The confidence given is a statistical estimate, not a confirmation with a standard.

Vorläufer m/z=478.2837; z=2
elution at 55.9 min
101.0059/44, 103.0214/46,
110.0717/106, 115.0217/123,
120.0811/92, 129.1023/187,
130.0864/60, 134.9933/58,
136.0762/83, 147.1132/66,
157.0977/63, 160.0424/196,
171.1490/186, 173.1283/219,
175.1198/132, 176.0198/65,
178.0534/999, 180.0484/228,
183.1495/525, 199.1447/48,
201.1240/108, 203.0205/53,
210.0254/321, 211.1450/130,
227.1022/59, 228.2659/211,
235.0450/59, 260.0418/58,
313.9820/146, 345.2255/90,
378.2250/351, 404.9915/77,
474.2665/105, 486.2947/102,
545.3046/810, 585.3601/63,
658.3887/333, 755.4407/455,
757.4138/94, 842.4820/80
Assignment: ISPIAEGIR - almost certain, 99%
Modified residues: none
Mass error: +3.2 ppm
Explained intensity: 37%
Backbone bonds with an ion: 7 of 8
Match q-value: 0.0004
What each peak is: a2 at 173.13 | y1 at 175.12 | b2 at 201.12 | y3 at 345.23 | y7++ at 378.23 | y4 at 474.27 | y5 at 545.30 | y6 at 658.39 | y7 at 755.44 | y8 at 842.48

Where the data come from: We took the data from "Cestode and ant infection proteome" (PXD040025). Sample species: Temnothorax nylanderi. The study asks how the cestode Anomotaenia brevis changes its ant intermediate host Temnothorax nylanderi, which lives longer and changes behaviour and colour when infected. Haemolymph proteomes of infected ants and uninfected ants were compared to find parasite-secreted proteins and shifts in host proteins. Cleaved with trypsin. Recorded with HCD fragmentation (instrument: Q Exactive HF).